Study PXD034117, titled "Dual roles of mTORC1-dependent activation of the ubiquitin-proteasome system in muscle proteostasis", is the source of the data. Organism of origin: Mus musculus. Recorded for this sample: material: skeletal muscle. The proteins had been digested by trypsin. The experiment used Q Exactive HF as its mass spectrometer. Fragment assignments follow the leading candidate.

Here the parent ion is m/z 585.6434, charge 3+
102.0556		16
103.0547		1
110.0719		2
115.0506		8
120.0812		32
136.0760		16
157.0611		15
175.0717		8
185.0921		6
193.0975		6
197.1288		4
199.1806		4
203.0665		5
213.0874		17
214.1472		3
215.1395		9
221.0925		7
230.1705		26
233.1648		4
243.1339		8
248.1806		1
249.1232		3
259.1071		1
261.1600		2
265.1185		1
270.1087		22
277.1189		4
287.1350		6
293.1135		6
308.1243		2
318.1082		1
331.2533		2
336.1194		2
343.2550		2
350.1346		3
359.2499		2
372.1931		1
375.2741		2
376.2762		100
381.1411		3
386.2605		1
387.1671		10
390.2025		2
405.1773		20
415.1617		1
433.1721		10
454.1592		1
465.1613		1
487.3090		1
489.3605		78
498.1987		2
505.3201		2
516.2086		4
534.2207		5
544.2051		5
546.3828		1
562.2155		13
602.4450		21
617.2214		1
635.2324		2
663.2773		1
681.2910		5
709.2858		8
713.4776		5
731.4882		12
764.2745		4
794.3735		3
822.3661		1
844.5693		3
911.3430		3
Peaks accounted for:
102.0556	imm. E
120.0812	imm. F
136.0760	imm. Y
175.0717	a(2)
185.0921	int. DP-28
193.0975	int. GY-28
203.0665	b(2)
213.0874	int. DP
215.1395	int. LE-28
221.0925	int. GY
230.1705	intact tag
233.1648	int. FL-28
243.1339	int. LE
249.1232	int. EF-28
259.1071	int. EF-18
261.1600	int. FL
265.1185	int. YE-28
270.1087	int. PDG
277.1189	int. EF
293.1135	int. YE
336.1194	int. DGY
350.1346	int. GYE
359.2499	y(1)-17
372.1931	int. EFL-18
376.2762	y(1)
390.2025	int. EFL
433.1721	int. PDGY
454.1592	b(5)-18
465.1613	int. DGYE
489.3605	y(2)
562.2155	int. PDGYE
602.4450	y(3)
617.2214	b(6)-18
635.2324	b(6)
709.2858	int. PDGYEF
713.4776	y(4)-18
731.4882	y(4)
764.2745	b(7)
844.5693	y(5)
911.3430	b(8)
Ranked matches:
#1 SDPDGYEFLEILK[TMT6plex] (prob. 0.99)
Elemental formula: C78[13C]4H124N15[15N]O26 | Calculated mass: 1753.8977 Da | Precursor error: +6.1 ppm | Bonds covered: 8 of 12 | Protein match: Calsequestrin-2 (Casq2, O09161) | Residues: 277-289